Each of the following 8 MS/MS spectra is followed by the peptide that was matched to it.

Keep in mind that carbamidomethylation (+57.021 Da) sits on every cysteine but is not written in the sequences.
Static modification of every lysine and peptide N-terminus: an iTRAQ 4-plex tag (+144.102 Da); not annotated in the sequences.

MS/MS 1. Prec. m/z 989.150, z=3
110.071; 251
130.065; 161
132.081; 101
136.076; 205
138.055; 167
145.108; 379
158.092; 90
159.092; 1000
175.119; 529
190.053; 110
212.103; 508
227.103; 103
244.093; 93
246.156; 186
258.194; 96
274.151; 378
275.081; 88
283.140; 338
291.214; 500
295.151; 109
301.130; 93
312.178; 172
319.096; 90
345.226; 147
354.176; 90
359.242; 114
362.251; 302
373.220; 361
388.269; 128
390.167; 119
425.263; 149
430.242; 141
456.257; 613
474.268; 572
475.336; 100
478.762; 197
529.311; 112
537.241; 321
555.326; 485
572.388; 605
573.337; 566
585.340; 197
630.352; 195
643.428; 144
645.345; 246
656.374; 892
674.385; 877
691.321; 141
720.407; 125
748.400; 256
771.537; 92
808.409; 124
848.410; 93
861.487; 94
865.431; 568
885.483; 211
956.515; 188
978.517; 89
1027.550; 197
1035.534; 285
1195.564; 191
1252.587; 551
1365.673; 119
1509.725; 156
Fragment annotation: {"H immonium": 110.071, "Y immonium": 136.076, "cleaved tag": 145.108, "y(1)-17": 158.092, "W immonium": 159.092, "y(1)": 175.119, "internal PN": 212.103, "internal GGE": 244.093, "a(1)": 246.156, "b(1)": 274.151, "internal GCG": 275.081, "internal PNA": 283.140, "y(2)-17": 295.151, "internal WGG": 301.130, "y(2)": 312.178, "a(2)": 345.226, "internal PNAA": 354.176, "b(2)": 373.220, "y(3)": 425.263, "b(3)-18": 456.257, "b(3)": 474.268, "b(4)-18": 555.326, "b(4)": 573.337, "y(5)": 645.345, "b(5)-18": 656.374, "b(5)": 674.385, "y(6)": 808.409, "y(7)": 865.431, "b(7)": 885.483, "b(8)": 956.515, "y(8)": 978.517, "b(9)": 1027.550, "y(9)": 1035.534, "y(10)": 1195.564, "y(11)": 1252.587, "y(12)": 1365.673, "y(14)": 1509.725}
Peptide call: EVTVTPNAAWGGEGSLGCGIGYGYLHR
Confidence: very strong, 99%

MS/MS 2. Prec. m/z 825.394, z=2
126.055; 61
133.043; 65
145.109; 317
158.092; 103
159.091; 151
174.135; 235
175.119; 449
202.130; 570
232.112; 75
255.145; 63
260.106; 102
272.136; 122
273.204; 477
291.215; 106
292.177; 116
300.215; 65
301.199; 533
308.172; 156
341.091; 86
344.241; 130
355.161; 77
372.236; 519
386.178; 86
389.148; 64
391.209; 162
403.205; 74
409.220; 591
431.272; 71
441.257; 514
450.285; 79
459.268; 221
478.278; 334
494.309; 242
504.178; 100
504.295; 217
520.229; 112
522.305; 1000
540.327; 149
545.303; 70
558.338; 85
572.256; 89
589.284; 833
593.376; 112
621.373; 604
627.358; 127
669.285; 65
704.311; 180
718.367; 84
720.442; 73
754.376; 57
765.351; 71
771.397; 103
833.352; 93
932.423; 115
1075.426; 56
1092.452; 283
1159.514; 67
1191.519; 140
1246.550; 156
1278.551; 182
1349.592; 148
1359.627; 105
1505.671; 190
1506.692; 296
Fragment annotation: {"C(cam) immonium": 133.043, "cleaved tag": 145.109, "y(1)-17": 158.092, "W immonium": 159.091, "a(1)": 174.135, "y(1)": 175.119, "b(1)": 202.130, "internal VC-28": 232.112, "internal VC": 260.106, "y(2)-17": 272.136, "a(2)": 273.204, "b(2)": 301.199, "a(3)": 344.241, "b(3)": 372.236, "y(3)-17": 386.178, "internal CVE": 389.148, "y(3)": 403.205, "a(4)": 431.272, "b(4)-18": 441.257, "b(4)": 459.268, "internal CVED": 504.178, "b(5)-18": 540.327, "b(5)": 558.338, "y(4)-17": 572.256, "y(4)": 589.284, "y(5)": 704.311, "b(6)": 718.367, "y(6)": 833.352, "y(7)": 932.423, "y(8)-17": 1075.426, "y(8)": 1092.452, "y(9)": 1191.519, "y(10)": 1278.551, "y(11)": 1349.592}
Peptide call: GVASVCVEDWNNR
Confidence: very strong, 99%

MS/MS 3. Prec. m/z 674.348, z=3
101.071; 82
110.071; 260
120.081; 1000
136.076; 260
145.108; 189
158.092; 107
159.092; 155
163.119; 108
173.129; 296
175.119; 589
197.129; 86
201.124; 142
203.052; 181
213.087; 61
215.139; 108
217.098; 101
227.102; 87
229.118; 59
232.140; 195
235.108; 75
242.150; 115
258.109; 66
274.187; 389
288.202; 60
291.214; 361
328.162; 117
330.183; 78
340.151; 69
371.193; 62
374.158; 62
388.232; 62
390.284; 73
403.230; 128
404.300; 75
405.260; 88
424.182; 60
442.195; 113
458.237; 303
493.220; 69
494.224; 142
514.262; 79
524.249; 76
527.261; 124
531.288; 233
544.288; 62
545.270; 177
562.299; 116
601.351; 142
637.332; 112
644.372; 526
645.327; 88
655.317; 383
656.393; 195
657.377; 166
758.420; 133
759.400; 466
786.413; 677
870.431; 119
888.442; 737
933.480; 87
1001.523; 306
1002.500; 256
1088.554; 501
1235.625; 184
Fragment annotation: {"Q immonium": 101.071, "F immonium": 120.081, "cleaved tag": 145.108, "y(1)-17": 158.092, "internal SI-28": 173.129, "y(1)": 175.119, "internal SI": 201.124, "internal FS-18": 217.098, "internal PE": 227.102, "internal DI": 229.118, "b(1)": 232.140, "internal FS": 235.108, "internal QL": 242.150, "internal QE": 258.109, "y(2)": 274.187, "internal IQE": 371.193, "y(3)": 403.230, "internal PESQ": 442.195, "b(3)": 458.237, "y(4)-17": 514.262, "b(4)-18": 527.261, "y(4)": 531.288, "b(4)": 545.270, "y(5)": 644.372, "b(5)-18": 655.317, "a(6)": 758.420, "y(6)": 759.400, "b(6)": 786.413, "y(7)-18": 870.431, "y(7)": 888.442, "b(7)": 933.480, "y(8)": 1001.523, "b(8)-18": 1002.500, "y(9)": 1088.554, "y(10)": 1235.625}
Peptide call: SPESQLFSIEDIQEVR
Confidence: very strong, 99%

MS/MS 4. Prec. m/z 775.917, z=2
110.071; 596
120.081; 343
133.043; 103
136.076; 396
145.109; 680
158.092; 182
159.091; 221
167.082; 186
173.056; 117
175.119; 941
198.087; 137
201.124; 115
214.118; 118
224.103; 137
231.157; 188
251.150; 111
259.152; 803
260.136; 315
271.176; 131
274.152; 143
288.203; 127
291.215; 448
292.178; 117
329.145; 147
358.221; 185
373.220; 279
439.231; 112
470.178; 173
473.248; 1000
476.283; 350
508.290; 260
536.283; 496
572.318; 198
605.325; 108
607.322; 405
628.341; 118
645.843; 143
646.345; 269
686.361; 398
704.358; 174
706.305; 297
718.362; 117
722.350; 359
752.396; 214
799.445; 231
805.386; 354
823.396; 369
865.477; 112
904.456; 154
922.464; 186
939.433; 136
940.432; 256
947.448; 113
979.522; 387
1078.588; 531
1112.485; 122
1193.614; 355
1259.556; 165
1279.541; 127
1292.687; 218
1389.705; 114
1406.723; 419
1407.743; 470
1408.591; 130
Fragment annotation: {"F immonium": 120.081, "cleaved tag": 145.109, "y(1)-17": 158.092, "y(1)": 175.119, "internal VN": 214.118, "a(1)": 231.157, "b(1)": 259.152, "y(2)-17": 271.176, "y(2)": 288.203, "internal DVN": 329.145, "b(2)": 358.221, "b(3)": 473.248, "y(4)": 476.283, "b(4)": 572.318, "y(5)": 605.325, "b(5)": 686.361, "y(6)": 752.396, "b(6)": 799.445, "y(7)": 865.477, "y(8)": 979.522, "y(9)": 1078.588, "y(10)": 1193.614, "y(11)": 1292.687}
Peptide call: NVDVNLFESTIR
Confidence: very strong, 99%

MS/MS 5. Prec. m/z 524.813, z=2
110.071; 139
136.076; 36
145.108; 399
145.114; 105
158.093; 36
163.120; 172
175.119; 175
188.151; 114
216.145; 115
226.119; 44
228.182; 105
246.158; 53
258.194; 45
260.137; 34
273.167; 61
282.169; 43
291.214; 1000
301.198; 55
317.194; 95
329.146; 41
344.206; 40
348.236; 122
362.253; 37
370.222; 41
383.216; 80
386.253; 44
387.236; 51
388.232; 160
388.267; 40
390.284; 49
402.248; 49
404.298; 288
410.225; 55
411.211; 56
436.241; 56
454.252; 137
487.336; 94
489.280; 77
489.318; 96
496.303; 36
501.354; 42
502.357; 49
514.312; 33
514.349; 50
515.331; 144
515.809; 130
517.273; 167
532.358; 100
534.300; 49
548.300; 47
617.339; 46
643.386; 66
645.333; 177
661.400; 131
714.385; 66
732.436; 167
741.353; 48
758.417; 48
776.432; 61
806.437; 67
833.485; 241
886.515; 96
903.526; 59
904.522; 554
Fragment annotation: {"cleaved tag": 145.108, "a(1)": 188.151, "b(1)": 216.145, "y(1)": 291.214, "b(2)": 317.194, "internal AEQ": 329.146, "b(3)-18": 370.222, "b(3)": 388.232, "y(2)": 404.298, "a(4)": 489.280, "y(3)-18": 514.349, "y(3)-17": 515.331, "precursor-18(2+)": 515.809, "b(4)": 517.273, "y(3)": 532.358, "a(5)": 617.339, "y(4)-18": 643.386, "b(5)": 645.333, "y(4)": 661.400, "y(5)": 732.436, "b(6)": 758.417, "y(6)": 833.485}
Peptide call: ATAEQLK
Confidence: very strong, 99%

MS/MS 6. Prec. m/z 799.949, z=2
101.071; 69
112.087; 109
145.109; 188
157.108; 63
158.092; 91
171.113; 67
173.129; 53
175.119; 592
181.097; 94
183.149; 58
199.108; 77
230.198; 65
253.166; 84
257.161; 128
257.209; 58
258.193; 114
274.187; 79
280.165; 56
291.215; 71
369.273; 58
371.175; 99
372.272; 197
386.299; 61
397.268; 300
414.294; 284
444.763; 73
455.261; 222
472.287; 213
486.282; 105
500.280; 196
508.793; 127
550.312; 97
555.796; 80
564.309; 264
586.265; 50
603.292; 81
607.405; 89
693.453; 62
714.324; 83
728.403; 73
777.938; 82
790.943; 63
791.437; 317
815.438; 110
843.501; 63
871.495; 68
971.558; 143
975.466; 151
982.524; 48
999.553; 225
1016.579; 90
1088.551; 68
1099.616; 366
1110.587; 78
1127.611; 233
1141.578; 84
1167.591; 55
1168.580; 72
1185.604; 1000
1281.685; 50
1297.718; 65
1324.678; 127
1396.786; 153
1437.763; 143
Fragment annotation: {"Q immonium": 101.071, "R-17 immonium": 112.087, "cleaved tag": 145.109, "y(1)-18": 157.108, "y(1)-17": 158.092, "internal PT-28": 171.113, "y(1)": 175.119, "internal PT-18": 181.097, "internal PT": 199.108, "a(1)": 230.198, "y(2)-17": 257.161, "b(1)": 258.193, "y(2)": 274.187, "internal PLC": 371.175, "a(2)": 386.299, "b(2)-17": 397.268, "b(2)": 414.294, "y(4)-17": 455.261, "y(4)": 472.287, "b(7)(2+)": 500.280, "b(8)-17(2+)": 555.796, "b(8)(2+)": 564.309, "internal PLCSQ": 586.265, "b(4)-17": 607.405, "internal PLCSQQ": 714.324, "y(6)": 728.403, "precursor-18(2+)": 790.943, "precursor-17(2+)": 791.437, "y(7)": 815.438, "a(6)": 843.501, "b(6)": 871.495, "a(7)": 971.558, "y(8)": 975.466, "b(7)-17": 982.524, "b(7)": 999.553, "y(9)": 1088.551, "a(8)": 1099.616, "b(8)-17": 1110.587, "b(8)": 1127.611, "y(10)-18": 1167.591, "y(10)-17": 1168.580, "y(10)": 1185.604, "y(11)-17": 1324.678}
Peptide call: LRPLCSQQPTVR
Confidence: very strong, 99%

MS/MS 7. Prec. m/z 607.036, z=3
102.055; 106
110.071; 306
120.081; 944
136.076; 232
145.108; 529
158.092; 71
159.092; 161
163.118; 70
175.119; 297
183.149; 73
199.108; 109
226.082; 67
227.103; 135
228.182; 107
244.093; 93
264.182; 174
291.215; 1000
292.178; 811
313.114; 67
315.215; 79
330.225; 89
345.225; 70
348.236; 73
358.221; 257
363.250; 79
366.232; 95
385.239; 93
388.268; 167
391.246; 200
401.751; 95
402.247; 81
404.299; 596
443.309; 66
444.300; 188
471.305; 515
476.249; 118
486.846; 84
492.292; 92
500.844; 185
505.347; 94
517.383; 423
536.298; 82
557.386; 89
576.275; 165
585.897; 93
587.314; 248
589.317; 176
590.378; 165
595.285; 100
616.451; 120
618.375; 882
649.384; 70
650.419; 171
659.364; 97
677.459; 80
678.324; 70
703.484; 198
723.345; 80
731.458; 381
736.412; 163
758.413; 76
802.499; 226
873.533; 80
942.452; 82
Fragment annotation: {"E immonium": 102.055, "F immonium": 120.081, "cleaved tag": 145.108, "internal NE-18": 226.082, "internal NE": 244.093, "y(1)": 291.215, "a(3)": 330.225, "b(3)": 358.221, "y(2)": 404.299, "a(4)": 443.309, "b(4)": 471.305, "y(3)": 517.383, "a(5)": 590.378, "y(4)": 616.451, "b(5)": 618.375, "y(5)": 703.484, "b(6)": 731.458, "b(7)": 802.499, "b(8)": 873.533}
Peptide call: GGVLFIAANESVLLK
Confidence: very strong, 99%

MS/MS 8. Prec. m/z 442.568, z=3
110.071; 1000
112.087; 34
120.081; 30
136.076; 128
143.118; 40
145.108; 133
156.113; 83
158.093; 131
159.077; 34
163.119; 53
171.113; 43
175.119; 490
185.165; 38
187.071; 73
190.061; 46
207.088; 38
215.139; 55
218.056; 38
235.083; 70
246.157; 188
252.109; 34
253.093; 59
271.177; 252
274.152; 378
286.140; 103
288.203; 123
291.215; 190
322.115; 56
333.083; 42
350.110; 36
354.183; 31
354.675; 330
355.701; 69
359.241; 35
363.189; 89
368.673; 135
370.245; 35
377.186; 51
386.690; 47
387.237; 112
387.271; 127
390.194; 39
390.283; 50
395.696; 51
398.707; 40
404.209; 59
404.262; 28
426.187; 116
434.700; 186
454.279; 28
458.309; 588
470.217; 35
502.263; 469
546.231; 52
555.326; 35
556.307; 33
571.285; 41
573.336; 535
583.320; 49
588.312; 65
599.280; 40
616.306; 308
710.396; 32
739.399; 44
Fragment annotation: {"H immonium": 110.071, "R-17 immonium": 112.087, "internal AV-28": 143.118, "cleaved tag": 145.108, "y(1)-17": 158.093, "internal DA-28": 159.077, "internal AV": 171.113, "y(1)": 175.119, "internal DA": 187.071, "a(1)": 246.157, "internal NH": 252.109, "internal HD": 253.093, "y(2)-17": 271.177, "b(1)": 274.152, "internal DAV": 286.140, "y(2)": 288.203, "y(6)(2+)": 355.701, "a(2)": 359.241, "b(5)-17(2+)": 368.673, "y(3)-17": 370.245, "b(5)(2+)": 377.186, "b(2)": 387.237, "y(3)": 387.271, "y(7)-17(2+)": 404.209, "b(6)-17(2+)": 426.187, "b(6)(2+)": 434.700, "y(4)": 458.309, "b(7)(2+)": 470.217, "b(3)": 502.263, "y(5)-18": 555.326, "y(5)-17": 556.307, "y(5)": 573.336, "a(4)": 588.312, "b(4)-17": 599.280, "b(4)": 616.306, "y(6)": 710.396}
Peptide call: EIDNHDAVLR
Confidence: very strong, 99%

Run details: Organism: Mus musculus. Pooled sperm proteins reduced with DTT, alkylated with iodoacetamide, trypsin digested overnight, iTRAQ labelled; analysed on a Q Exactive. Sample details: material: sperm; itraq mix: Cmtm4 knockout and wild type. Protease: trypsin. Mass spectrometer: Q Exactive.